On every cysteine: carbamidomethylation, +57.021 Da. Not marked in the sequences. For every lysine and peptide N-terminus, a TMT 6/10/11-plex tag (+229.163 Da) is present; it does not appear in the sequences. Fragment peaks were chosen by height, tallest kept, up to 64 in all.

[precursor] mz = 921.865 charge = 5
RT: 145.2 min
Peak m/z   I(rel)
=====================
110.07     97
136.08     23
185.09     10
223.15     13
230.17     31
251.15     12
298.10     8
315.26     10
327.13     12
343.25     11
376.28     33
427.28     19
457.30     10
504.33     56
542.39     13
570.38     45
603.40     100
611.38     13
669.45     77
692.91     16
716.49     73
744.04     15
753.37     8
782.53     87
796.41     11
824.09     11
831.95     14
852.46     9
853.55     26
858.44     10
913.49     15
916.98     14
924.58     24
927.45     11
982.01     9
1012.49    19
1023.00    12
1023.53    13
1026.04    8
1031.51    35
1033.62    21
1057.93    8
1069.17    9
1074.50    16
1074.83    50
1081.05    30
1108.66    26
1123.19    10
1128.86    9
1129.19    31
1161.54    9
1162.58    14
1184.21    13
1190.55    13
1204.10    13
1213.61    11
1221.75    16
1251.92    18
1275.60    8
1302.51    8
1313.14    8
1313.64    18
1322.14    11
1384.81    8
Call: LGGIVLPNDGQCHLENDVYTMSHYYDYPSIAHLVQK 0.99
Backbone bonds with an ion: 22 of 35 | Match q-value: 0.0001 | Protein match: Integrin beta-1 (ITGB1, P53713) | Residues: 290-325 | Species: Felis catus | Measured neutral mass: 4604.289 Da | Order not fixed by the main ion series: P7-D9, G10-L14, N16-D17, T20-S22, Y25-D26, P28-I30
Assignments:
y1 +K 376.28
y2 +Q 504.33
y3 +V 603.40
y4 +L 716.49
y5 +H 853.55
y5²⁺ 427.28
y6 +A 924.58
y9 +PSI 1221.75
y9²⁺ 611.38
y10 +Y 1384.81
y10²⁺ 692.91
y12²⁺ +YD 831.95
y13²⁺ +Y 913.49
y14²⁺ +H 982.01
b1 +L 343.25
b3 +GG 457.30
b4 +I 570.38
b5 +V 669.45
b6 +L 782.53
b9 +PND 1108.66
b14²⁺ 852.46
b15²⁺ +E 916.98
b17²⁺ +ND 1031.51
b18²⁺ +V 1081.05
b19²⁺ +Y 1162.58
b22²⁺ +TMS 1322.14
b23³⁺ +H 927.45
b26³⁺ +YYD 1074.50
b27³⁺ +Y 1128.86
b17-NH3²⁺ 1023.00
b20-H2O²⁺ 1204.10
b22-H2O²⁺ 1313.14
b22-NH3²⁺ 1313.64
a1 315.26
a4 542.39
int. PS 185.09
int. HL-CO 223.15
int. HL 251.15
int. CH 298.10
int. PND 327.13
immonium H 110.07
immonium Y 136.08
tag ion 230.17
b26³⁺ iso1 1074.83
b27³⁺ iso1 1129.19

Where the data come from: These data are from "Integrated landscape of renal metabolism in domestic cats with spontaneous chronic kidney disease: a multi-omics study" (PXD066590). The sample was prepared from Felis catus. The peptides result from digestion with trypsin. Instrument of acquisition: Orbitrap Fusion Lumos.